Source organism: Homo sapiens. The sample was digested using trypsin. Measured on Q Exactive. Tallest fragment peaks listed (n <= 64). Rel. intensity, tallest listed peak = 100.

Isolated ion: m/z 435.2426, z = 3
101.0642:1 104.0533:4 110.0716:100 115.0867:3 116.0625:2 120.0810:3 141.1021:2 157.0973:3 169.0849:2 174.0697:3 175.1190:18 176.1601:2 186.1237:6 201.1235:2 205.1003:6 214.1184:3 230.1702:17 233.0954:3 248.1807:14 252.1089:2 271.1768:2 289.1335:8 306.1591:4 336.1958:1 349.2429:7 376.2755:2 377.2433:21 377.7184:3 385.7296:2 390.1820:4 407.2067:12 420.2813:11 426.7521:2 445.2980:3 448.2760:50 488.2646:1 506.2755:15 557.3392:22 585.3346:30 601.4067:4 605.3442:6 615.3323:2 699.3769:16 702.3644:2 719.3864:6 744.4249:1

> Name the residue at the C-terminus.
Arginine [R].

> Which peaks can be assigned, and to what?
y1 (175.1190) | y2 (306.1591) | y3 (407.2067) | y4 (506.2755) | y5 (605.3442) | y6 (719.3864) | b2 (448.2760) | b3 (585.3346) | b4 (699.3769) | y2-17 (289.1335) | y3-17 (390.1820) | y4-18 (488.2646) | y6-17 (702.3644) | a1 (349.2429) | a2 (420.2813) | a3 (557.3392) | internal NV-28 (186.1237) | internal VT (201.1235) | internal TM-28 (205.1003) | internal NV (214.1184) | internal TM (233.0954) | internal HN (252.1089) | imm(M) (104.0533) | imm(H) (110.0716) | imm(F) (120.0810) | intact tag (230.1702)

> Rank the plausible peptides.
(+229.16)-FAHNVVTMR 0.99

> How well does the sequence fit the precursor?
Calculated m/z 435.2429 implies an error of -0.8 ppm.

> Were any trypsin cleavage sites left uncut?
None were missed.